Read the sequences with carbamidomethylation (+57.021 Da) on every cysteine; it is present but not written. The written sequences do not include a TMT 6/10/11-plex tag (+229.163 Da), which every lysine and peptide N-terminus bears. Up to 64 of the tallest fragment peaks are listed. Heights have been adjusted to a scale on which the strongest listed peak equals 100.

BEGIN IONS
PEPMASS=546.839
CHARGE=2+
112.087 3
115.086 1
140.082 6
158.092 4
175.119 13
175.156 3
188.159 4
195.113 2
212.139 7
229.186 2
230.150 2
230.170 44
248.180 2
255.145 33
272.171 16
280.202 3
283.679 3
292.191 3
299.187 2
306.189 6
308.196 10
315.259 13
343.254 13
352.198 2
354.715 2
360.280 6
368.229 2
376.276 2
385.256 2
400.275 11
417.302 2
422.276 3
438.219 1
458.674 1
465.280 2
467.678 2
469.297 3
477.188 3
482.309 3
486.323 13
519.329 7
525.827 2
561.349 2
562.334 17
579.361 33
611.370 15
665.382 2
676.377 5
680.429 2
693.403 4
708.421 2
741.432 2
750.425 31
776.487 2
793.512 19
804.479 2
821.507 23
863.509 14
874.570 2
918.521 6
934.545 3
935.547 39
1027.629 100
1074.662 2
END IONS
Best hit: LGNPPLPR, 0.99
Intensity explained: 57%; Backbone bonds with an ion: 7 of 7; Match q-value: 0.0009; Protein match: Constitutive coactivator of PPAR-gamma-like protein 2 (Fam120c, Q8C3F2); Species: Mus musculus
Peak identities:
* 112.087 = Imm-R-NH3
* 158.092 = y1-NH3
* 175.119 = y1
* 195.113 = PP internal
* 230.170 = intact tag
* 255.145 = y2-NH3
* 272.171 = y2
* 308.196 = PPL internal
* 315.259 = a1
* 343.254 = b1
* 368.229 = y3-NH3
* 385.256 = y3
* 400.275 = b2
* 465.280 = y4-NH3
* 482.309 = y4
* 486.323 = a3
* 562.334 = y5-NH3
* 579.361 = y5
* 611.370 = b4
* 676.377 = y6-NH3
* 680.429 = a5
* 693.403 = y6
* 708.421 = b5
* 750.425 = y7
* 793.512 = a6
* 804.479 = b6-NH3
* 821.507 = b6

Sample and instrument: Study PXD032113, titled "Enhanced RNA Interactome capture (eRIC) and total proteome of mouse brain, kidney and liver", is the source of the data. Sample from Mus musculus. Sample details: strain: C57BL/6J; genotype: wild type. The digest was prepared with trypsin. Mass spectrometer: Orbitrap Fusion Lumos.